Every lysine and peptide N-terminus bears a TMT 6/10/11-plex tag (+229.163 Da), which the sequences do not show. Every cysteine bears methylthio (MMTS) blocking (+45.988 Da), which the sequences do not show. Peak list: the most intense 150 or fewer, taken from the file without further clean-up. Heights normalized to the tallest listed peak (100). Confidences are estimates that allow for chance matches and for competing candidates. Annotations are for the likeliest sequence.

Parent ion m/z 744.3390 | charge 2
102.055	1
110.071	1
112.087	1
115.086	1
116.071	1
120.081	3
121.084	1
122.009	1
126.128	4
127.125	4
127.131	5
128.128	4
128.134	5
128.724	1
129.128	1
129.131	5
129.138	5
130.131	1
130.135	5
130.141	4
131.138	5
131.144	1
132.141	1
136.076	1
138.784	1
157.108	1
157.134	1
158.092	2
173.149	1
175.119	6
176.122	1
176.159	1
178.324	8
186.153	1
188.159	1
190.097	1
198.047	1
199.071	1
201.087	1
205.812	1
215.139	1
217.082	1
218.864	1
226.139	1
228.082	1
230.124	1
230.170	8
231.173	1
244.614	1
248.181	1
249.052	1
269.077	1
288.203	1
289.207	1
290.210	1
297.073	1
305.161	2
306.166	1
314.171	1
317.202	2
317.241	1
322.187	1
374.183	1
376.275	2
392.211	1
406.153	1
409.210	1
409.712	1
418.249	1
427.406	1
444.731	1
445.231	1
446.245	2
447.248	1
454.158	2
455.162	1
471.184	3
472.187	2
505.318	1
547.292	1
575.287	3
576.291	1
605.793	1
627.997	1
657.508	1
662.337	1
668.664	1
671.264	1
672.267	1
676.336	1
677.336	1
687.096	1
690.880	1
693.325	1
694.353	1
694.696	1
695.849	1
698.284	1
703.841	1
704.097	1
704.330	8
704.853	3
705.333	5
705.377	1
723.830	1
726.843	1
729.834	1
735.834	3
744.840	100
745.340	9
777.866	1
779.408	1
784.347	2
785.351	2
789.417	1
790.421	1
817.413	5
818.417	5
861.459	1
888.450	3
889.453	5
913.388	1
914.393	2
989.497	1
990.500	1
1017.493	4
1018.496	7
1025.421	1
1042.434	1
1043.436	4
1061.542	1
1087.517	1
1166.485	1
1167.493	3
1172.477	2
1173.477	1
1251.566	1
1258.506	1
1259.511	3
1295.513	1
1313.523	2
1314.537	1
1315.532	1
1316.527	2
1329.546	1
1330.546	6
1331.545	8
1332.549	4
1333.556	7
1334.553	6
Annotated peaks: y1 +R = 175.119 | y2 +F = 322.187 | y3 +C = 471.184 | y5 +AE = 671.264 | y6 +L = 784.347 | y7 +E = 913.388 | y8 +E = 1042.434 | b1 +S = 317.202 | b2 +E = 446.245 | b3 +E = 575.287 | b4 +E = 704.330 | b5 +L = 817.413 | b6 +A = 888.450 | b7 +E = 1017.493 | b8 +C = 1166.485 | y1-H2O = 157.108 | y1-NH3 = 158.092 | y2-NH3 = 305.161 | y3-NH3 = 454.158 | a1 = 289.207 | a2 = 418.249 | a3 = 547.292 | a4 = 676.336 | a5 = 789.417 | a7 = 989.497 | ELA internal = 314.171 | imm E = 102.055 | imm R-NH3 = 112.087 | imm F = 120.081 | cleaved tag = 230.170 | reporter = 126.128 | reporter = 127.125 | reporter = 127.131 | reporter = 128.128 | reporter = 128.134 | reporter = 129.128 | reporter = 129.131 | reporter = 129.138 | reporter = 130.131 | reporter = 130.135 | reporter = 130.141 | reporter = 131.138 | reporter = 131.144 | imm F iso1 = 121.084 | reporter iso1 = 132.141 | y1 iso1 = 176.122 | cleaved tag iso1 = 231.173 | a1 iso1 = 290.210 | y2-NH3 iso1 = 306.166 | b2 iso1 = 447.248 | y3-NH3 iso1 = 455.162 | b3 iso1 = 576.291 | y5 iso1 = 672.267 | a4 iso1 = 677.336 | b4 iso1 = 705.333 | a5 iso1 = 790.421 | b5 iso1 = 818.417
Peptide call: SEEELAECFR
Probability correct: 99%
Modified residues: only the fixed ones | Elemental formula: C59[13C]4H99N14[15N]O22S2 | Precursor mass error: -0.0 ppm | Bond coverage: 9 of 9 | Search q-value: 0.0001 | Order taken from the database: none

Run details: Biological source: Mus musculus. Recorded for this sample: strain: C57BL/6J; material: quadriceps muscle; extract: TiO2 phosphopeptide enrichment (acetyl-lysine flow-through); sex: male; mixed groups: young, aged, aged + Corylin, pooled reference. enzyme=trypsin. Instrument used: Orbitrap Fusion Lumos.